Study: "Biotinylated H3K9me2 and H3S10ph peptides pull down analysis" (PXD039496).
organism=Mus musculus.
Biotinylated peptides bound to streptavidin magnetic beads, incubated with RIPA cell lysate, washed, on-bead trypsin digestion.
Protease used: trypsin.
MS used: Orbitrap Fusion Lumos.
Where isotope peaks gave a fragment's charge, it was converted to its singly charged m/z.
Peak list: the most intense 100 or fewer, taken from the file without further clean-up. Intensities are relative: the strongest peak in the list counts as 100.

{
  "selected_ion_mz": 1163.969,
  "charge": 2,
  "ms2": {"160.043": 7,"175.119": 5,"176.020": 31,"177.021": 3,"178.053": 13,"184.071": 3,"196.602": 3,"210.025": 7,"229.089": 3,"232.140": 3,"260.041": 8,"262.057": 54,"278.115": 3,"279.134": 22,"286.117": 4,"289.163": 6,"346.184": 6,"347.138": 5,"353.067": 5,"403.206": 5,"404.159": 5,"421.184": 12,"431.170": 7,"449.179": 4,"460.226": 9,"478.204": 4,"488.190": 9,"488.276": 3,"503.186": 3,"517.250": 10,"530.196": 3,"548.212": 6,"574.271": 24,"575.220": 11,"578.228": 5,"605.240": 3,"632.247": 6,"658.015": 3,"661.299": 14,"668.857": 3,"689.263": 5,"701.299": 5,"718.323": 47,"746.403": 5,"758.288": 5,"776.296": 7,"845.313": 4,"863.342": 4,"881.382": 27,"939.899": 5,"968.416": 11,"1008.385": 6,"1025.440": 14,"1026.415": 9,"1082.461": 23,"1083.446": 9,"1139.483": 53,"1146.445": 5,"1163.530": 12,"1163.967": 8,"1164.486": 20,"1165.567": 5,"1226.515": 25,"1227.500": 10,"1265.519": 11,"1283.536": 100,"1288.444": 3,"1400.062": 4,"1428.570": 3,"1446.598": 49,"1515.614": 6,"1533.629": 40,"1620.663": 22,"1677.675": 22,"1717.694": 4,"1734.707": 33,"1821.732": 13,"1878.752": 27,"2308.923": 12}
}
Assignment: GGGGGYGSGGSSYGSGGGSYGSGGGGGGGR 99%
Matched intensity: 69%
Bonds covered: 26 of 29
From protein: Keratin, type II cytoskeletal 1 (KRT1, P04264)
Position in protein: 520-549
Organism: Homo sapiens
Observed mass: 2325.923 Da
Matched peaks: 1283.536 y17, 1139.483 y15, 1446.598 y18, 718.323 y10, 1533.629 y19, 1734.707 y22, 881.382 y11, 1878.752 y24, 1226.515 y16, 574.271 y8, 1082.461 y14, 1677.675 y21, 1620.663 y20, 661.299 y9, 1025.440 y13, 1821.732 y23, 421.184 a6, 575.220 b8-H2O, 1265.519 y17-H2O, 968.416 y12, 517.250 y7, 460.226 y6, 488.190 b7-H2O, 1163.967 p++, 776.296 b11-H2O, 431.170 b6-H2O, 1515.614 y19-H2O, 289.163 y3, 632.247 b9-H2O, 346.184 y4, 701.299 y10-NH3, 403.206 y5, 175.119 y1, 689.263 b10-H2O, 286.117 b5, 1717.694 y22-NH3, 449.179 b6, 605.240 y16-NH3++, 278.115 internal-GGY, 229.089 b4, 232.140 y2